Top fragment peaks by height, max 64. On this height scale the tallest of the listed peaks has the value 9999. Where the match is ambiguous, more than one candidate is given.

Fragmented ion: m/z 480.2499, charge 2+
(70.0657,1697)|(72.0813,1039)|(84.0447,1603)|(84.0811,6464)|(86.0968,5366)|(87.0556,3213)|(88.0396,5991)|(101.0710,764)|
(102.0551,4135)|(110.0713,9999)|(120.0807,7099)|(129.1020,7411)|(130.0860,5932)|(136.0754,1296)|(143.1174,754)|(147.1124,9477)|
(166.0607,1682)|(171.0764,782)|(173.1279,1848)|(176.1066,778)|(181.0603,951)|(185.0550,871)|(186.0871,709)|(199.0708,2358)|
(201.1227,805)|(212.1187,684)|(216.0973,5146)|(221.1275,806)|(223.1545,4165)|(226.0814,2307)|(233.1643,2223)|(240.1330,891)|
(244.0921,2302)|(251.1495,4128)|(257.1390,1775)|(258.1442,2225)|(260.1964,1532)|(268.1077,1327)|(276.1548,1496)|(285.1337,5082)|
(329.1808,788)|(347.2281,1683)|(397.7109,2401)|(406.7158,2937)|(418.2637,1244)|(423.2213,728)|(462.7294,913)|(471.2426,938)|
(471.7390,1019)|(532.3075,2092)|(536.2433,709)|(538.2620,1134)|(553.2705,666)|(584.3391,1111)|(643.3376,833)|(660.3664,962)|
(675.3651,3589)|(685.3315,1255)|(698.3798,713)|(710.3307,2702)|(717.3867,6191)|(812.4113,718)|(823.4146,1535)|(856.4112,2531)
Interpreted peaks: y1+ = 147.11, y2+ = 276.15, y6+ = 675.37, y7++ = 406.72, b2+ = 285.13, y1-H2O+ = 129.10, y1-NH3+ = 130.09, y2-H2O+ = 258.14, y3-H2O+ = 329.18, y7-H2O++ = 397.71, a2+ = 257.14, p-H2O++ = 471.24, p-NH3++ = 471.74, immonium E-H2O = 84.04, immonium K-NH3 = 84.08, immonium L/I = 86.10, immonium N = 87.06, immonium E = 102.06, immonium H = 110.07, immonium F = 120.08
Rank 1: FHTNLAEK (confidence 0.99)
Modified residues: none; Elemental formula: C43H66N12O13; Calculated mass: 958.4872 Da; Protein match: Acetyl-CoA hydrolase (ACH1, P32316); Residues: 507-514; Protein's organism: Saccharomyces cerevisiae
Apparently also in the isolation window: HLTGEFEK [z=2] - b2+ = 251.15, y3+ = 423.22, b5+ = 538.26, b6+ = 685.33, y6+ = 710.33, y7+ = 823.41

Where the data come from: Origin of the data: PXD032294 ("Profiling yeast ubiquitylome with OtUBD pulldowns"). organism=Saccharomyces cerevisiae. Sample details: material: whole cell lysate, affinity pulldown eluate; medium: YPD; time: mid-exponential phase. The digesting enzyme was trypsin. The instrument in this experiment was Q Exactive.